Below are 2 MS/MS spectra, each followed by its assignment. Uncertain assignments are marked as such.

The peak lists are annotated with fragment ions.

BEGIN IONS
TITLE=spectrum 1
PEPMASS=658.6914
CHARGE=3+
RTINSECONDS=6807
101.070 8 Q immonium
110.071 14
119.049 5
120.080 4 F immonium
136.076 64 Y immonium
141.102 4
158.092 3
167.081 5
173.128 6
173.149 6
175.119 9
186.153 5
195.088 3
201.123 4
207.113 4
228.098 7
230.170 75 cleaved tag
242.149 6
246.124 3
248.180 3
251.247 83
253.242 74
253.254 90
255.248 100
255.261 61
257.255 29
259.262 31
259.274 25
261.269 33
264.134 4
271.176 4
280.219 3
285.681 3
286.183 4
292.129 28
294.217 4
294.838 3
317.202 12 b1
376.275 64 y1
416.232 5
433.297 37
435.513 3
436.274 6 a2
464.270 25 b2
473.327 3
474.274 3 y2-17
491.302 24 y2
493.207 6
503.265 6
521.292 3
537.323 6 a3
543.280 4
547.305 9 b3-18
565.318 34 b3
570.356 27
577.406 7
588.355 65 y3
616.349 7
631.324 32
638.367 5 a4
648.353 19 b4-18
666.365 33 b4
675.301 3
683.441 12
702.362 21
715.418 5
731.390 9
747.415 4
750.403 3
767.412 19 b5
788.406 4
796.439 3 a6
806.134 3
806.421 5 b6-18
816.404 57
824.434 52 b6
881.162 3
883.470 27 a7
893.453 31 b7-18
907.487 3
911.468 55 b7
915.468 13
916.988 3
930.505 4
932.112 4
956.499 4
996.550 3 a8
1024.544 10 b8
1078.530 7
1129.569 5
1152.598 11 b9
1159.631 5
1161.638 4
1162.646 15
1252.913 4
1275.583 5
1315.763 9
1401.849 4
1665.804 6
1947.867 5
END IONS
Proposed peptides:
- [TMT6plex]-SFTTTGSLQYAPDK[TMT6plex], 75%

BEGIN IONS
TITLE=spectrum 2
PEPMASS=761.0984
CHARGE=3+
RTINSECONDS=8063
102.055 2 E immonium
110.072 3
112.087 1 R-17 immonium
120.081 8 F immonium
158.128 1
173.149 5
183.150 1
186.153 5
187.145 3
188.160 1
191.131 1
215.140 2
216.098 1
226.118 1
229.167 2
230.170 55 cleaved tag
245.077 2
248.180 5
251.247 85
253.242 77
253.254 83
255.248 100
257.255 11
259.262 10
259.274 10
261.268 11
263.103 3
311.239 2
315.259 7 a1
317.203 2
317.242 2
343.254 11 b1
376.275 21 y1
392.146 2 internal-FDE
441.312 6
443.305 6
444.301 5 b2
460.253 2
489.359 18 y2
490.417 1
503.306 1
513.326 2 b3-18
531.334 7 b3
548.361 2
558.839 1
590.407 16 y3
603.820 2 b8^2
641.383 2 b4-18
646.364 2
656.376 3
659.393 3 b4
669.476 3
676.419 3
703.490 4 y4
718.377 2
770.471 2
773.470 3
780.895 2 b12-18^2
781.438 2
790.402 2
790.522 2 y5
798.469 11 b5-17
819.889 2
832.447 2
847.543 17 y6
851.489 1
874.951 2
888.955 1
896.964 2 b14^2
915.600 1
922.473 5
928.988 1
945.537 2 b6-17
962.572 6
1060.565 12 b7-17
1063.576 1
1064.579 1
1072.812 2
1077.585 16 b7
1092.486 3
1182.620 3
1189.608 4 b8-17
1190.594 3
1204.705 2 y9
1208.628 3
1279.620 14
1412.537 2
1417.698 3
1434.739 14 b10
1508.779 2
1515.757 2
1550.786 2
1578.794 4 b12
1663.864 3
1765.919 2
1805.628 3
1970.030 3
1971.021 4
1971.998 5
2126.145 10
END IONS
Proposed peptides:
- [TMT6plex]-LTSQRFDELDGSLTLK[TMT6plex], 75%

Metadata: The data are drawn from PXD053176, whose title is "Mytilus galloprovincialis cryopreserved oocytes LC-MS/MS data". Sample: Mytilus galloprovincialis. Sample details: material: oocytes; multiplexed conditions: seawater control, DMSO 1.5 M, ethylene glycol 1.5 M, each cryoprotectant with flash freezing or monitored slow freezing; fraction: 5. For digestion, trypsin was used. Instrument used: LTQ Orbitrap Elite.